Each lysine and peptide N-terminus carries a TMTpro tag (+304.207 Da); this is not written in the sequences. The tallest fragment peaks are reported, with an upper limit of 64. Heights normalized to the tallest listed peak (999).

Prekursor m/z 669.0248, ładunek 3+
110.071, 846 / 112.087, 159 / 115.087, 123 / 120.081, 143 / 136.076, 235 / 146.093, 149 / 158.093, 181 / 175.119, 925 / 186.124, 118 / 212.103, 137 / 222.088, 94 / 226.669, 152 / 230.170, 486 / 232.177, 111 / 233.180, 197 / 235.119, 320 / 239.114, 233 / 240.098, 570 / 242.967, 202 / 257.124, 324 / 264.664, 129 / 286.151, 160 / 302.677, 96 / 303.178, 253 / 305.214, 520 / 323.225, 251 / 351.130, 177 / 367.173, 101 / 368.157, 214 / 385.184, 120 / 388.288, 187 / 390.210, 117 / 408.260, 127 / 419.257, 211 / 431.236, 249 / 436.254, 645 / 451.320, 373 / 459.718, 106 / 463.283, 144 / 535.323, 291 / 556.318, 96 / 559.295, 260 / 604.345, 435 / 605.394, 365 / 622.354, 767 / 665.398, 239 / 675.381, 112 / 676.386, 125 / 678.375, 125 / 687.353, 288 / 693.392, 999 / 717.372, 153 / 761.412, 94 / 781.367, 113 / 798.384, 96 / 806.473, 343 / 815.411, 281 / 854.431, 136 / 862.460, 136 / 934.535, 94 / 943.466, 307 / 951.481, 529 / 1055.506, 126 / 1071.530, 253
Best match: MVSALQQQQQQQQR, probability 0.99
Modified residues: only the fixed ones
Chemical formula: C76[13C]7H142N26[15N]2O27S
Precursor mass error: +1.5 ppm
Matched intensity: 51%
Bond coverage: 13 of 13
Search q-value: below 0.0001
From protein: Trinucleotide repeat-containing gene 6B protein (TNRC6B, Q9UPQ9)
Protein positions: 1316-1329
Stretches of unproven order: none
Annotation:
110.071, 846 "unassigned" / 112.087, 159 "R-NH3 immonium" / 115.087, 123 "unassigned" / 120.081, 143 "unassigned" / 136.076, 235 "unassigned" / 146.093, 149 "unassigned" / 158.093, 181 "y1-NH3" / 175.119, 925 "y1" / 186.124, 118 "unassigned" / 212.103, 137 "unassigned" / 222.088, 94 "unassigned" / 226.669, 152 "unassigned" / 230.170, 486 "unassigned" / 232.177, 111 "unassigned" / 233.180, 197 "unassigned" / 235.119, 320 "unassigned" / 239.114, 233 "unassigned" / 240.098, 570 "unassigned" / 242.967, 202 "unassigned" / 257.124, 324 "int QQ" / 264.664, 129 "unassigned" / 286.151, 160 "y2-NH3" / 302.677, 96 "unassigned" / 303.178, 253 "y2" / 305.214, 520 "intact tag" / 323.225, 251 "unassigned" / 351.130, 177 "unassigned" / 367.173, 101 "unassigned" / 368.157, 214 "unassigned" / 385.184, 120 "int QQQ" / 388.288, 187 "unassigned" / 390.210, 117 "unassigned" / 408.260, 127 "a1" / 419.257, 211 "unassigned" / 431.236, 249 "y3" / 436.254, 645 "b1" / 451.320, 373 "unassigned" / 459.718, 106 "unassigned" / 463.283, 144 "unassigned" / 535.323, 291 "b2" / 556.318, 96 "unassigned" / 559.295, 260 "y4" / 604.345, 435 "b3-H2O" / 605.394, 365 "unassigned" / 622.354, 767 "b3" / 665.398, 239 "a4" / 675.381, 112 "b4-H2O" / 676.386, 125 "unassigned" / 678.375, 125 "unassigned" / 687.353, 288 "y5" / 693.392, 999 "b4" / 717.372, 153 "unassigned" / 761.412, 94 "unassigned" / 781.367, 113 "unassigned" / 798.384, 96 "y6-NH3" / 806.473, 343 "b5" / 815.411, 281 "y6" / 854.431, 136 "unassigned" / 862.460, 136 "unassigned" / 934.535, 94 "b6" / 943.466, 307 "y7" / 951.481, 529 "unassigned" / 1055.506, 126 "unassigned" / 1071.530, 253 "y8"

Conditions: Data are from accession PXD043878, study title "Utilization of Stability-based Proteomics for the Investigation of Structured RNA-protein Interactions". Species sampled: Homo sapiens. Conditions of this sample: strain: LNCaP; material: nuclear lysate. The enzyme used for digestion was trypsin. Instrument: Orbitrap Exploris 480 (fragmentation by HCD).